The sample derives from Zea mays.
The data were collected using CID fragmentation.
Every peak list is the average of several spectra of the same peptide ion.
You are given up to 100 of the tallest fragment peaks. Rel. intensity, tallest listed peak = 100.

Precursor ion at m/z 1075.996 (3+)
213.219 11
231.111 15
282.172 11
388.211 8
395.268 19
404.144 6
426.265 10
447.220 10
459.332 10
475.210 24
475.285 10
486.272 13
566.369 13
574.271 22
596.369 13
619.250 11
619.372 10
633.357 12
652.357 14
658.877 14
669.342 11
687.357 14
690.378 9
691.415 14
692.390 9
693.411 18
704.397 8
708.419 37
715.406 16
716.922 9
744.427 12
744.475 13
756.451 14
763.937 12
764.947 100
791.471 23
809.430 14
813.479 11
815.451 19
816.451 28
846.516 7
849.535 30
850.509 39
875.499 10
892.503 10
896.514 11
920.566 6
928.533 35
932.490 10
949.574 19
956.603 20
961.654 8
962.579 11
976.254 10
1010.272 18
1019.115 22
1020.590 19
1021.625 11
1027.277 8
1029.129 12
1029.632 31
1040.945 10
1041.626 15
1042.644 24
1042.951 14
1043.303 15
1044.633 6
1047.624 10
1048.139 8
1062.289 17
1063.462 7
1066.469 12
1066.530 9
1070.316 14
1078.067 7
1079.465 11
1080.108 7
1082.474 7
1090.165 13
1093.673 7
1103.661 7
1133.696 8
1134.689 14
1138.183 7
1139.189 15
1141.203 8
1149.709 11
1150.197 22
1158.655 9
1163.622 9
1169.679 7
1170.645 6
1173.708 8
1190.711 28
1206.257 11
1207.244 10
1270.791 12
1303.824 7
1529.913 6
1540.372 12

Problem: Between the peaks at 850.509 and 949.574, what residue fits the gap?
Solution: Between the peaks lies a gap of 99.065, matching valine (V), for which the residue mass is 99.068.

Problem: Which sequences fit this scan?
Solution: TPEFVIKILQFLVPLAILGLAVAVRIYTK, 0.98

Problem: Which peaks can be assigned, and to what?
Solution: b(13)++ = 764.947 | y(7) = 850.509 | b(8) = 928.533 | y(16)++ = 849.535 | y(11) = 1190.711 | b(4) = 475.210 | b(5) = 574.271 | y(21)++ isotope = 1150.197 | y(9) = 1020.590 | b(7) = 815.451 | y(8) = 949.574 | b(12)++ = 715.406 | b(9) = 1041.626 | b(21)++ = 1139.189 | b(6) = 687.357 | b(13)-NH3++ = 756.451 | b(11)++ = 658.877 | parent-NH3+++ = 1070.316 | y(14)++ = 744.475 | b(28)++ = 1540.372 | y(19)++ = 1029.129 | b(14)++ = 813.479 | y(21)++ = 1149.709 | y(22)++ = 1206.257 | b(16)-H2O++ = 896.514 | b(6)-H2O = 669.342 | a(4) = 447.220 | y(8)++ = 475.285 | y(21)-NH3++ = 1141.203 | y(11)-NH3 = 1173.708 | y(10) = 1133.696 | b(20)++ = 1103.661 | b(10) = 1169.679 | y(12) = 1303.824

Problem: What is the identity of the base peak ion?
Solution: At m/z 764.947 the ion is b(13)++, which denotes the first 13 residues (TPEFVIKILQFLV), charge 2+.

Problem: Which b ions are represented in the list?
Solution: b4, b5, b6, b7, b8, b9, b10, b11, b12, b13, b14, b20, b21 and b28.